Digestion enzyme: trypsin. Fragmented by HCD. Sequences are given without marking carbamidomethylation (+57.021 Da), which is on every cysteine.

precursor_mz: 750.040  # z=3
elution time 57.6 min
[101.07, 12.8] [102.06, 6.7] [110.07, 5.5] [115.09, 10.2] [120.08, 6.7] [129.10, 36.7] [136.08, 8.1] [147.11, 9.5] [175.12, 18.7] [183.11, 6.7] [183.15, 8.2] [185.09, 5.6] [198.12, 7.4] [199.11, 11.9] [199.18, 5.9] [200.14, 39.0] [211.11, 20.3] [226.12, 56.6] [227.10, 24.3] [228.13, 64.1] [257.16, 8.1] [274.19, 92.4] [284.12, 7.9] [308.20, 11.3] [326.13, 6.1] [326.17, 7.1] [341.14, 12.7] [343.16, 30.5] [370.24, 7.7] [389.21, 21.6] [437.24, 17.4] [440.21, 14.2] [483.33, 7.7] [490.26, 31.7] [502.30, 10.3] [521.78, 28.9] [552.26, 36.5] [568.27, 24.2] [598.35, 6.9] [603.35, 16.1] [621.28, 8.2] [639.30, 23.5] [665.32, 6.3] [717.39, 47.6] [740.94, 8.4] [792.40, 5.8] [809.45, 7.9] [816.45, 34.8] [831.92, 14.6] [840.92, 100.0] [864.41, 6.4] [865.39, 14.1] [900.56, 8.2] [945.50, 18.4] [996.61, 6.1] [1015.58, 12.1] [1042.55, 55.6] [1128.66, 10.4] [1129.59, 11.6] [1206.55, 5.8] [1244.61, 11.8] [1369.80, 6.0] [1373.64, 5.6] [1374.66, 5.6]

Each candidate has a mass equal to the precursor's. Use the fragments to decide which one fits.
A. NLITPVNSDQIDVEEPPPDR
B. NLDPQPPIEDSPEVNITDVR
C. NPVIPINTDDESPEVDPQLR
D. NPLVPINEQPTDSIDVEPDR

Pick B, NLDPQPPIEDSPEVNITDVR. Matched b and y ions stand at 2 for A, 20 for B, 3 for C and 2 for D.

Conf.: almost certain
Labelled peaks:
ion	m/z
Q immonium	101.07
E immonium	102.06
y1	175.12
SP internal	185.09
PQ-28 internal	198.12
PE-28 internal	199.11
a2	200.14
b2-17	211.11
PQ internal	226.12
PE internal	227.10
b2	228.13
y2-17	257.16
y2	274.19
PPI internal	308.20
b3-17	326.13
LDP internal	326.17
DPQ internal	341.14
b3	343.16
y3	389.21
PPIE internal	437.24
b4	440.21
y4	490.26
y9^2+	521.78
PPIED internal	552.26
b5	568.27
y5	603.35
PPIEDS internal	639.30
b6	665.32
y6	717.39
y14^2+	792.40
y7	816.45
y15-18^2+	831.92
y15^2+	840.92
y8	945.50
y9	1042.55
y10	1129.59
y11	1244.61
y12	1373.64
Likely also present: KGALLDSVVILGGQK (2+), giving y1 147.11, b4 370.24, b5 483.33, y5 502.30, b6 598.35, y10 1015.58, y11 1128.66, y14 1369.80